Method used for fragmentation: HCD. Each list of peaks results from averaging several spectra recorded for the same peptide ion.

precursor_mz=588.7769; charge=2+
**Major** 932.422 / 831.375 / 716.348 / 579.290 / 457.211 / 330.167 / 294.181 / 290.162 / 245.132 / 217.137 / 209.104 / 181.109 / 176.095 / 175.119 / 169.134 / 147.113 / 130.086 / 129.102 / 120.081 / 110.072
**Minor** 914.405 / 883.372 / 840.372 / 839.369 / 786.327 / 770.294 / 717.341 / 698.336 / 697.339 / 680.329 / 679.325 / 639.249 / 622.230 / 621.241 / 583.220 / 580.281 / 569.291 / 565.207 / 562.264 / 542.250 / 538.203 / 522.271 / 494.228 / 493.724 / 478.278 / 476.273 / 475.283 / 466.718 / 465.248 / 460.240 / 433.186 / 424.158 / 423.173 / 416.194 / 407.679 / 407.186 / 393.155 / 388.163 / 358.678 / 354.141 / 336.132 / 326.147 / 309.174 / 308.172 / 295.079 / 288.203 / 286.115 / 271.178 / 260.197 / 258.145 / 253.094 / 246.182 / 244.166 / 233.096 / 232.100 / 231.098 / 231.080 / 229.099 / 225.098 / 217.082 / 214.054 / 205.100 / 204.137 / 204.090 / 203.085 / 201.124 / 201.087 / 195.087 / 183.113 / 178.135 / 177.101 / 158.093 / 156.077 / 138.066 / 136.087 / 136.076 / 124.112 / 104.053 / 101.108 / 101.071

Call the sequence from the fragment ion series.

Converting the precursor at m/z 588.7769 (2+) to neutral mass gives 1175.539 Da.

y series (read from the C-terminus; start 19.018, water plus a proton):
y1 147.113: +128.095 = K
y2 294.181: +147.068 = F
y4 465.248: +171.067 = a mass that would fit G + N
y5 522.271: +57.023 = G
y6 579.290: +57.019 = G
y7 716.348: +137.058 = H
y8 831.375: +115.027 = a gap consistent with D
y9 932.422: +101.047 = T
What remains between the final y ion and the whole peptide (MH+)? 244.12 = a mass that would fit F + P, or L/I + M

With a proton (1.007) as the starting point, the b ladder from the N-terminus reads:
b2 245.132: +244.125 = a mass that would fit F + P, or L/I + M
b ion 883.372: +638.240 = unidentified residues
Remaining mass between the last b ion and MH+ - H2O: 275.16 = a mass that would fit F + K

Putting the steps together: <244.125>T<115.027>HGG<171.067>FK. This is not a full sequence.

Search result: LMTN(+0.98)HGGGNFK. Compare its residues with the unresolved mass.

The gap of 244.125 is LM, calculated 244.125.
The gap of 115.027 is N(+0.98), calculated 115.027.
The gap of 171.067 is GN, calculated 171.064.
Calculated mass 1175.539 Da; observed 1175.539 Da.

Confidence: high, 99%
Ion assignments: [(101.108, "immonium K"), (104.053, "immonium M"), (110.072, "immonium H"), (120.081, "immonium F"), (129.102, "y1-H2O"), (130.086, "y1-NH3"), (147.113, "y1"), (195.087, "int HG"), (205.100, "int MT-CO"), (217.082, "int TN(+0.98)"), (217.137, "a2"), (225.098, "int N(+0.98)H-CO"), (233.096, "int MT"), (245.132, "b2"), (253.094, "int N(+0.98)H"), (286.115, "int GGGN"), (294.181, "y2"), (336.132, "int TN(+0.98)H-H2O"), (354.141, "int TN(+0.98)H"), (358.678, "y7++"), (407.679, "y8-NH3++"), (416.194, "y8++"), (433.186, "b9-H2O++"), (465.248, "y4"), (466.718, "y9++"), (522.271, "y5"), (562.264, "y6-NH3"), (579.290, "y6"), (716.348, "y7"), (717.341, "y7 iso1"), (831.375, "y8"), (883.372, "b9"), (914.405, "y9-H2O"), (932.422, "y9")]